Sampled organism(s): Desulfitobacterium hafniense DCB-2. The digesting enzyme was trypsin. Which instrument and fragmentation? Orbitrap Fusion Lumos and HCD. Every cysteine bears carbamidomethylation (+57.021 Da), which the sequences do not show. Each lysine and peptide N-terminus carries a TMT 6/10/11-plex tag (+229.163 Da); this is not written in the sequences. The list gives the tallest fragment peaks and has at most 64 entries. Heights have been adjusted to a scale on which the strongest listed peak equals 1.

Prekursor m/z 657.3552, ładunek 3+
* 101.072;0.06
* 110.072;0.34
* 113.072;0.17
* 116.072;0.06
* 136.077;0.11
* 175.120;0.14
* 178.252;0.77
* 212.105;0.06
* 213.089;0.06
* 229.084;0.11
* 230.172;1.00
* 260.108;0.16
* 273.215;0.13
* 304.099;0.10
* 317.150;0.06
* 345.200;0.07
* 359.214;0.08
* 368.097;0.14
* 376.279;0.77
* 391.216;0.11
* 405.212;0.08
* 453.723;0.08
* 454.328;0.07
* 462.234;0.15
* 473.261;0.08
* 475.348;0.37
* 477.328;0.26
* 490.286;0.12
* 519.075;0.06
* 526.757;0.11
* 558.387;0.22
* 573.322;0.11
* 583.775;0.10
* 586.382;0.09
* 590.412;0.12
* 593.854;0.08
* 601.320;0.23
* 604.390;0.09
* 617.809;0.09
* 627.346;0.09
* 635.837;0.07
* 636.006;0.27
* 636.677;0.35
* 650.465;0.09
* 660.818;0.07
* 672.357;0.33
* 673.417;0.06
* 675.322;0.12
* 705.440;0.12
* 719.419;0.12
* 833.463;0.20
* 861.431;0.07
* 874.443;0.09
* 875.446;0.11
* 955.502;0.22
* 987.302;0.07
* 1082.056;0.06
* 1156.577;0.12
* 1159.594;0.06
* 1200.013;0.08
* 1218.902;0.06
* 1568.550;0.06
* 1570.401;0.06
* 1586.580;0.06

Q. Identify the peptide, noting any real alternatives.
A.
1. ENQAHNENVDLTK (near certain)

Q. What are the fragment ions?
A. 101.072 imm Q | 110.072 imm H | 230.172 intact tag | 359.214 b1 | 376.279 y1 | 405.212 b5++ | 453.723 b6-NH3++ | 462.234 b6++ | 473.261 b2 | 477.328 y2 | 526.757 b7++ | 573.322 a3 | 583.775 b8++ | 590.412 y3 | 601.320 b3 | 672.357 b4 | 705.440 y4